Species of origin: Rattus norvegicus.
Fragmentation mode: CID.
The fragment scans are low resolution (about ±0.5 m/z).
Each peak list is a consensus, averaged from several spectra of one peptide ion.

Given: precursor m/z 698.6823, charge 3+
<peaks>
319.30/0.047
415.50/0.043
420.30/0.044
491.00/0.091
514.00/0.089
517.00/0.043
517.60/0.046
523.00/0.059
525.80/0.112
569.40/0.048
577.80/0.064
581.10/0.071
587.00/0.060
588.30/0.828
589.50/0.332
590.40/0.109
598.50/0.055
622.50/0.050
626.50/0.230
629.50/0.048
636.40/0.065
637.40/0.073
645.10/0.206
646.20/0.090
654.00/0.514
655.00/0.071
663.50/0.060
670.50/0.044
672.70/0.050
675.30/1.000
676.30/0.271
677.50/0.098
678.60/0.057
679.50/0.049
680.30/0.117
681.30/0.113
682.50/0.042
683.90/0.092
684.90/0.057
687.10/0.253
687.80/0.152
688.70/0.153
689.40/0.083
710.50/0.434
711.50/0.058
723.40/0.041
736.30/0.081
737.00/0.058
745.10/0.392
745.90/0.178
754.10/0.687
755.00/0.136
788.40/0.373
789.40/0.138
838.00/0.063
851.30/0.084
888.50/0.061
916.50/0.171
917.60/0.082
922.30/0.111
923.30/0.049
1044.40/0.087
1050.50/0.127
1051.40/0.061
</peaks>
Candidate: LEQHSQQAQQQLSPATSGR (very strong, 99%)
Modified residues: none; Elemental formula: C85H140N30O32; Monoisotopic mass: 2093.0250 Da; Share of listed intensity explained: 62%; Protein match: Torsin-1A-interacting protein 1 (Tor1aip1, Q5PQX1); Protein positions: 130-148; Organism: Rattus norvegicus; Residues whose order the peaks leave open: L1-Q6, P14-A15, S17-R19
Ions assigned: 319.30 -> y3+ +SGR; 420.30 -> y4+ +T; 588.30 -> y6+ +PA; 675.30 -> y7+ +S; 788.40 -> y8+ +L; 916.50 -> y9+ +Q; 1044.40 -> y10+ +Q; 523.00 -> y10++; 587.00 -> y11++ +Q; 622.50 -> y12++ +A; 723.40 -> b6+; 851.30 -> b7+ +Q; 922.30 -> b8+ +A; 1050.50 -> b9+ +Q; 525.80 -> b9++; 654.00 -> b11++ +QQ; 710.50 -> b12++ +L; 754.10 -> b13++ +S; 838.00 -> b15++ +PA; 888.50 -> b16++ +T; 577.80 -> y11-H2O++; 745.10 -> b13-H2O++; 676.30 -> y7+ M+1; 789.40 -> y8+ M+1; 917.60 -> y9+ M+1; 923.30 -> b8+ M+1; 1051.40 -> b9+ M+1